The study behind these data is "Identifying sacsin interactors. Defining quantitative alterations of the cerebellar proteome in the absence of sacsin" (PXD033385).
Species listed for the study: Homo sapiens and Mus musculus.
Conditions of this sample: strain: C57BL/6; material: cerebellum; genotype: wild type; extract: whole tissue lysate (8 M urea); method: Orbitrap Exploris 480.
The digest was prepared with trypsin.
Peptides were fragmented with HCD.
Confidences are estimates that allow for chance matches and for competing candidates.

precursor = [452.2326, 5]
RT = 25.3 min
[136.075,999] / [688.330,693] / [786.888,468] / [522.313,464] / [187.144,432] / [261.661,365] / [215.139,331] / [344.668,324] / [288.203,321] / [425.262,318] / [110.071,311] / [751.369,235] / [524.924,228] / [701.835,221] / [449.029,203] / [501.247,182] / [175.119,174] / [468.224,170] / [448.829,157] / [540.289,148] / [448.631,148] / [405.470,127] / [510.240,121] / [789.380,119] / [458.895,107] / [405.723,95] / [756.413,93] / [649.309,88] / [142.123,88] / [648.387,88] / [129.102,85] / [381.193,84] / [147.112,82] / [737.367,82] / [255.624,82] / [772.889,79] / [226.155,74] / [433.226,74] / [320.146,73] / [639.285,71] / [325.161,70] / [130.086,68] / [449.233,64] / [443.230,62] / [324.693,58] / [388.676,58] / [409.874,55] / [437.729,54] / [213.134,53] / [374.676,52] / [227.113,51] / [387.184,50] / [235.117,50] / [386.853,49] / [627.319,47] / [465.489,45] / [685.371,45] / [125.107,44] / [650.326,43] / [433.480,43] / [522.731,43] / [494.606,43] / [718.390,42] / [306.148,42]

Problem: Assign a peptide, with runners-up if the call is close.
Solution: SRHEEHERPPFVAYPHLR
Conf.: confident
Runners-up: none

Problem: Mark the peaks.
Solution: 110.071 -> immonium H; 136.075 -> immonium Y; 175.119 -> y1+; 213.134 -> y3++; 227.113 -> b2-NH3+; 235.117 -> int(PH); 255.624 -> b4++; 261.661 -> y4++; 288.203 -> y2+; 320.146 -> b5++; 381.193 -> b3+; 386.853 -> b9+++; 387.184 -> b9+++ isotope; 388.676 -> b6++; 425.262 -> y3+; 448.631 -> parent-H2O^5; 448.829 -> parent-NH3^5; 449.029 -> parent-NH3^5 isotope; 449.233 -> parent-NH3^5 2nd isotope; 468.224 -> b11+++; 494.606 -> y12+++; 501.247 -> b12+++; 510.240 -> b4+; 522.313 -> y4+; 522.731 -> b8-NH3++; 524.924 -> b13+++; 540.289 -> y13+++; 639.285 -> b5+; 685.371 -> y5+; 701.835 -> b11++; 751.369 -> b12++; 756.413 -> y6+; 786.888 -> b13++

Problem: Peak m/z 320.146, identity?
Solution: For m/z 320.146, the assignment is b5++: the first 5 residues (SRHEE), charge 2+.

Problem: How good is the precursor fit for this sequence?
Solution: Computed m/z 452.2333, giving -1.5 ppm error.

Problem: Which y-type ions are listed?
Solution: y1, y2, y3, y4, y5, y6, y12 and y13.

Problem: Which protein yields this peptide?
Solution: Cytochrome c oxidase subunit 6A1, mitochondrial (Cox6a1, P43024, Mus musculus), residues 63 to 80.